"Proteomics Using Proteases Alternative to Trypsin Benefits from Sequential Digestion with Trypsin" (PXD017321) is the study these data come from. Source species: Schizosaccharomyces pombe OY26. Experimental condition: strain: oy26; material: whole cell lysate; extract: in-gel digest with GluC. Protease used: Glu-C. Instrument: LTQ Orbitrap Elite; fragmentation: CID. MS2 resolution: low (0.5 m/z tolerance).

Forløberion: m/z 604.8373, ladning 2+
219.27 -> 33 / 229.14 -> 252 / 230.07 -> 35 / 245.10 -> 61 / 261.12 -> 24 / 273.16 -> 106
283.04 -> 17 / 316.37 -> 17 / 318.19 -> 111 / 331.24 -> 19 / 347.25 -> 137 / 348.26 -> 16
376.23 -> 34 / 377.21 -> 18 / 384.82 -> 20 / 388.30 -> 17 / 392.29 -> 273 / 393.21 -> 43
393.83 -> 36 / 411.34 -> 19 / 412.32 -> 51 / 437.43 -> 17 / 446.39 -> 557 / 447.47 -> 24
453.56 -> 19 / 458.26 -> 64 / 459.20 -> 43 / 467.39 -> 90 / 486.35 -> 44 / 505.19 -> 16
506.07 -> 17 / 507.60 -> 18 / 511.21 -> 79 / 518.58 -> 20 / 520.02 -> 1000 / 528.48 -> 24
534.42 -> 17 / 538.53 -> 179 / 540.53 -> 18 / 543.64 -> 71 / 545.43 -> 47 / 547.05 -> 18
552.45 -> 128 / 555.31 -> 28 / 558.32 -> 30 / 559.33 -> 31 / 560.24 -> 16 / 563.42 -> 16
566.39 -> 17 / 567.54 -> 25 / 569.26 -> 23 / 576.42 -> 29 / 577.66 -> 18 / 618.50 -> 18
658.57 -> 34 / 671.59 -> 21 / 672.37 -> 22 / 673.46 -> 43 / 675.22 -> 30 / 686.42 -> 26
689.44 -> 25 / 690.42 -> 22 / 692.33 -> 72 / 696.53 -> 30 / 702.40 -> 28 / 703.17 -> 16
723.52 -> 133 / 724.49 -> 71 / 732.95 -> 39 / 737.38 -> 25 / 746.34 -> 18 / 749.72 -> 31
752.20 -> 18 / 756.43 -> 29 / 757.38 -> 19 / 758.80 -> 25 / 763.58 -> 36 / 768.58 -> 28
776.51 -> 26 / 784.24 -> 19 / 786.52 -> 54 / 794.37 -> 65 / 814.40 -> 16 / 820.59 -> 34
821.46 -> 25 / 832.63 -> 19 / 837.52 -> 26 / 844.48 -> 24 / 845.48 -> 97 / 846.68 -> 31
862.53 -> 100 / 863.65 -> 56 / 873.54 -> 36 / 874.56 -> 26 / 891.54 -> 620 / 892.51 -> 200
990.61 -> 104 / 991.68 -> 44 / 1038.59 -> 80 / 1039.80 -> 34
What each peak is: y(2) at 219.27; b(3) at 318.19; y(3) at 347.25; y(4) at 446.39; y(4) isotope at 447.47; b(5) at 486.35; y(9) 2+ at 520.02; b(10) 2+ at 552.45; y(6) at 723.52; y(6) isotope at 724.49; y(7)-H2O at 776.51; b(8)-H2O at 844.48; b(8)-NH3 at 845.48; b(8)-NH3 isotope at 846.68; b(8) at 862.53; b(8) isotope at 863.65; y(8)-H2O at 873.54; y(8) at 891.54; y(8) isotope at 892.51; b(9) at 990.61; b(9) isotope at 991.68; y(9) at 1038.59
Putative peptide: GIFPANYVKLS
Confidence: 99%
Other candidates: none
Calculated monoisotopic mass: 1207.6601 Da | Precursor mass error: -0.1 ppm | Share of listed intensity explained: 55% | Bond coverage: 7 of 10 | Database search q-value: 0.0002 | From protein: SH3 domain-containing protein PJ696.02 (SPAPJ696.02, Q9URW6) | Protein's organism: Schizosaccharomyces pombe | Residues whose order the peaks leave open: G1-I2, P4-A5, N6-Y7